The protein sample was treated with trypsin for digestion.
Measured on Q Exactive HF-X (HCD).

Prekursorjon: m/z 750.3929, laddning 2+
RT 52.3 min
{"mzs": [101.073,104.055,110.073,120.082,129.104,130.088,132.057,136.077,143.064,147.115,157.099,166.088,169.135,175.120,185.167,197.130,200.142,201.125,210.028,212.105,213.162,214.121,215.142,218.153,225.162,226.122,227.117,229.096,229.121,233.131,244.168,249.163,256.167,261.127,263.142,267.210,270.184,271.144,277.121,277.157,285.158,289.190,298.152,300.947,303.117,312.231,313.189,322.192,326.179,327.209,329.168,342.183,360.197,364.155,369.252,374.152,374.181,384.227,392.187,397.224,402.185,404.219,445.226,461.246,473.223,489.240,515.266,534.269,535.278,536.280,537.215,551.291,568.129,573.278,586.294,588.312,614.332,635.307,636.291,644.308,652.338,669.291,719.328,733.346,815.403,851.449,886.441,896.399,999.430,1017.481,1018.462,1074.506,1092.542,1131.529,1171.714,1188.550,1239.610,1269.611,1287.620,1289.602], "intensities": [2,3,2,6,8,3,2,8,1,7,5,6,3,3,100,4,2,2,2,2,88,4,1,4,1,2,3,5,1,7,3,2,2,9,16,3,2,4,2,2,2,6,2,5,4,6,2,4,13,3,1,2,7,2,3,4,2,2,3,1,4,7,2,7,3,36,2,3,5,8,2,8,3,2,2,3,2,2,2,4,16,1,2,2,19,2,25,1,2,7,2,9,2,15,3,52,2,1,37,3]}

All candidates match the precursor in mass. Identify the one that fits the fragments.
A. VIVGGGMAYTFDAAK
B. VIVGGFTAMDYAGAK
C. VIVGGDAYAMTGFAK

Choose A, VIVGGGMAYTFDAAK.

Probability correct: 99%
Fragment matches: 104.055 [Imm-M], 120.082 [Imm-F], 129.104 [y(1)-H2O], 130.088 [y(1)-NH3], 136.077 [Imm-Y], 147.115 [y(1)], 157.099 [int VG], 185.167 [a(2)], 200.142 [y(2)-H2O], 201.125 [y(2)-NH3], 213.162 [b(2)], 214.121 [int VGG], 218.153 [y(2)], 270.184 [int IVG], 271.144 [int VGGG], 289.190 [y(3)], 303.117 [int GGGM], 312.231 [b(3)], 327.209 [int IVGG], 364.155 [int TFD], 369.252 [b(4)], 404.219 [y(4)], 551.291 [y(5)], 635.307 [y(6)-NH3], 644.308 [y(13)++], 652.338 [y(6)], 815.403 [y(7)], 886.441 [y(8)], 1017.481 [y(9)], 1074.506 [y(10)], 1131.529 [y(11)], 1188.550 [y(12)], 1269.611 [y(13)-H2O], 1287.620 [y(13)]